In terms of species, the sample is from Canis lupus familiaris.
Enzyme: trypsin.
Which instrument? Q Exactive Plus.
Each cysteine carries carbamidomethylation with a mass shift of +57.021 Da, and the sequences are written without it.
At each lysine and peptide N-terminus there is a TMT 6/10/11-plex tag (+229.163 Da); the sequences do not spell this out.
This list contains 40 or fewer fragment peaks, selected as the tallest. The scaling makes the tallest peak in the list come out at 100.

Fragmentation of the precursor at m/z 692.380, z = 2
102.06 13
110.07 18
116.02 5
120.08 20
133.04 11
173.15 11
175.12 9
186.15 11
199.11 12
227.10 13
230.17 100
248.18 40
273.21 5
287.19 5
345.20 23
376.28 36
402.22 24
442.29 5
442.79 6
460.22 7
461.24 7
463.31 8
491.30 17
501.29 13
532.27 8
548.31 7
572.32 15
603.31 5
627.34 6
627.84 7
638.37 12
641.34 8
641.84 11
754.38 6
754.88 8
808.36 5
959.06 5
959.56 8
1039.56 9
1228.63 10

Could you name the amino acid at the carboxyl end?
Residue: lysine (K).

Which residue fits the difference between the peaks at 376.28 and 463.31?
A gap of 87.03 fits serine (S), residue mass 87.03.

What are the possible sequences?
- N(+0.98)DFSNISK (confident)

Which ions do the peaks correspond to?
imm F 120.08, intact tag 230.17, b1 345.20, y1 376.28, b2 460.22, y2 463.31, b5 808.36, y7 1039.56